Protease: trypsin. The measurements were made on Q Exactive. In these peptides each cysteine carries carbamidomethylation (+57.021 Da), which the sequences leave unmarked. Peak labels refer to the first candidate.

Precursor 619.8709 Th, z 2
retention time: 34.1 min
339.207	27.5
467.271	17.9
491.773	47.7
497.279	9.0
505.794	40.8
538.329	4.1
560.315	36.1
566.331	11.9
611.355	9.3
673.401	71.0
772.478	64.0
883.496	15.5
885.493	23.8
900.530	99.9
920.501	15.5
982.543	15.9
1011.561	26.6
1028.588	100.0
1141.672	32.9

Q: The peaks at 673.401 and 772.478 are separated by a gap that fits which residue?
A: With a residue mass of 99.068, valine (V) matches the gap of 99.077.

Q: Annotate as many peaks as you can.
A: 560.32 (y5+); 673.40 (y6+ +L); 772.48 (y7+ +V); 900.53 (y8+ +Q); 1028.59 (y9+ +Q); 1141.67 (y10+ +L); 339.21 (b3+ +PLQ); 566.33 (b5+ +QV); 883.50 (y8-NH3+); 1011.56 (y9-NH3+); 505.79 (y9-H2O++); 611.36 (p-NH3++)

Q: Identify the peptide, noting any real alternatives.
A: PLQQVLANSLR
How sure: very strong, 99%

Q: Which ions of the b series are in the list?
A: b3 and b5.

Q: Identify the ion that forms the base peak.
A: The ion observed at m/z 1028.588 is y9+. It represents the last 9 residues (QQVLANSLR), charge 1+.

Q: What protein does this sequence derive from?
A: ACT domain-containing protein ACR11 (ACR11, Q9FZ47), residues 267 to 277; number of other genes with the same peptide: 1.

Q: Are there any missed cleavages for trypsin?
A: Zero missed sites.